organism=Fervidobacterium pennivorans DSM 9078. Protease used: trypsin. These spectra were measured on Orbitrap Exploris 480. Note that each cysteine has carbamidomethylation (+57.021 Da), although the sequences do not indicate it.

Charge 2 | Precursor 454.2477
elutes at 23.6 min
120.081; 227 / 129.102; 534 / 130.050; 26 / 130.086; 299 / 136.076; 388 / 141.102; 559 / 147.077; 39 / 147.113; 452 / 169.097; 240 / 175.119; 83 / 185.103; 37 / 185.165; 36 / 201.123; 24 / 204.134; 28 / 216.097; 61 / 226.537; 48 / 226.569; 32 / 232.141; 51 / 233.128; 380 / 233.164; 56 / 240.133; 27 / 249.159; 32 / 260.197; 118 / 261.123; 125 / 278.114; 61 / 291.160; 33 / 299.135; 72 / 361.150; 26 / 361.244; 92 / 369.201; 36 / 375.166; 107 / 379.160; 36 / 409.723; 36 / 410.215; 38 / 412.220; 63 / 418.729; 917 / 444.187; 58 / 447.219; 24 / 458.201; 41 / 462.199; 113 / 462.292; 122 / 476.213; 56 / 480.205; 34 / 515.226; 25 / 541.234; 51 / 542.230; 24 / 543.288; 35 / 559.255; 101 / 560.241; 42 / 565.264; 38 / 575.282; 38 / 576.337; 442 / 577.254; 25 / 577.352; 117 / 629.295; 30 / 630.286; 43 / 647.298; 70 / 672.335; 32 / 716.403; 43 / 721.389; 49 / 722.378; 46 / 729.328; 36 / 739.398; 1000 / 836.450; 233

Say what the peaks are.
[(147.11, "y1"), (260.20, "y2"), (361.24, "y3"), (462.29, "y4"), (576.34, "y5"), (739.40, "y6"), (836.45, "y7"), (418.73, "y7(2+)"), (169.10, "b2"), (129.10, "y1-H2O"), (130.09, "y1-NH3"), (721.39, "y6-H2O"), (722.38, "y6-NH3"), (409.72, "y7-H2O(2+)"), (410.22, "y7-NH3(2+)"), (630.29, "b6-H2O"), (141.10, "a2"), (216.10, "NT internal"), (233.13, "PY-CO internal"), (261.12, "PY internal"), (278.11, "YN internal"), (361.15, "YNT-H2O internal"), (375.17, "PYN internal"), (379.16, "YNT internal"), (476.21, "PYNT internal"), (480.21, "YNTT internal"), (136.08, "imm(Y)")]

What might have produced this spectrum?
1) APYNTTIK, 99%

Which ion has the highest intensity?
The peak at m/z 739.398 is assigned to y6, which represents the last 6 residues (YNTTIK), charge 1+.